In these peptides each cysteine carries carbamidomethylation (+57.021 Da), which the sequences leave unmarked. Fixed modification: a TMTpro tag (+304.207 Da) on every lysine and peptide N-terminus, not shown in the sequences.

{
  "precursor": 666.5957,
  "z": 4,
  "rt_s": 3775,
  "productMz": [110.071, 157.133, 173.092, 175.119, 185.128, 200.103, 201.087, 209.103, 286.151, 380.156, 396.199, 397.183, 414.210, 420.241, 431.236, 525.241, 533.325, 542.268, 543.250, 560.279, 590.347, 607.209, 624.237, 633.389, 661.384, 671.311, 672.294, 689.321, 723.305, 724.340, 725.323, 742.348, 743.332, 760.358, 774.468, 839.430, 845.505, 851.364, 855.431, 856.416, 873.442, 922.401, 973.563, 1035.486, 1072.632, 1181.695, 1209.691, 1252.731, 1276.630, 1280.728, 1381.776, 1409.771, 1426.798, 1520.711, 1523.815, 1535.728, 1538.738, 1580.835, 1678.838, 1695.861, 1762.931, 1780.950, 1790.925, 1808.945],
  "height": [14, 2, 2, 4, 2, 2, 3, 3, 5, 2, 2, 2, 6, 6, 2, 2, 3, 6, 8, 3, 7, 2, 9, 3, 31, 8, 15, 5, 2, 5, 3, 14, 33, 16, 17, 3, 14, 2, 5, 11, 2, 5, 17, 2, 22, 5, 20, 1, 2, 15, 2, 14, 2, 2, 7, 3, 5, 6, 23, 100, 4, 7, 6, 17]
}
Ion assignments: no assignments
Hits: unidentified

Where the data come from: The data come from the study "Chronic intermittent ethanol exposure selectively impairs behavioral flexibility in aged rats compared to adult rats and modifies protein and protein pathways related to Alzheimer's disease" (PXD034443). Origin (species): Rattus norvegicus. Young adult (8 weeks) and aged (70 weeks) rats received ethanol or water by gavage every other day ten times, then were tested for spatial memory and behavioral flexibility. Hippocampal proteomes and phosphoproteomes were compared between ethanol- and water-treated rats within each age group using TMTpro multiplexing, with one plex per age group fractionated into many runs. Sample conditions: material: hippocampus; time: aged (70 weeks old at start); tmt mix: ethanol gavage and water gavage rats; fraction: 14. The protease used was trypsin. Which instrument? Q Exactive HF.